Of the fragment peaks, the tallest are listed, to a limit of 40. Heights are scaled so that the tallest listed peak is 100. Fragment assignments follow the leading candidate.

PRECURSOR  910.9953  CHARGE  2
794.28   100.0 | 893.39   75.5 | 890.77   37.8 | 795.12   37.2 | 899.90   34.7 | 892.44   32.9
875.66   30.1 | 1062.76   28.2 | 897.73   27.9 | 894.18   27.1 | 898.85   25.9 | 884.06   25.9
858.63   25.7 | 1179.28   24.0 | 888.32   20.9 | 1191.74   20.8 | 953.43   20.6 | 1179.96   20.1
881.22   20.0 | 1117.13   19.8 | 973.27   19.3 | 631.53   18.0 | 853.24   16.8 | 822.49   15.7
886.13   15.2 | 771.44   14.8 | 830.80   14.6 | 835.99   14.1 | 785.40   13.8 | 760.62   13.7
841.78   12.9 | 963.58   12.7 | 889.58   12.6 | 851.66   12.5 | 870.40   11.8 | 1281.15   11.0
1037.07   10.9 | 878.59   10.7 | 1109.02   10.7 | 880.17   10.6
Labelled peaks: {"y5": 631.53, "y7 +VQ": 858.63, "y13 2+": 794.28, "b8": 963.58, "b9 +V": 1062.76}
Peptide call: YAPEFLELVQTILER - 90%
Mods: none | Monoisotopic mass: 1819.9720 Da | Mass error: +2.2 ppm | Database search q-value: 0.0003 | Precursor neutral mass: 1819.976 Da | Residues whose order the peaks leave open: Y1-A2, P3-L8, T11-R15

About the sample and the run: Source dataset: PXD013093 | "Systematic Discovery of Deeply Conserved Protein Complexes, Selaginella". organism=Selaginella moellendorffii. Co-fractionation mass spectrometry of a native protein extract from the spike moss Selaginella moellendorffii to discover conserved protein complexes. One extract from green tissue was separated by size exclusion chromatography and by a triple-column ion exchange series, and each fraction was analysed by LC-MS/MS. Conditions of this sample: run type: fraction series; material: green tissue; extract: native protein extract, size exclusion chromatography; fraction: SEC fraction 05. Digestion protease: trypsin. Mass spectrometer: Orbitrap Fusion Lumos. The fragment scans are low resolution (about ±0.5 m/z).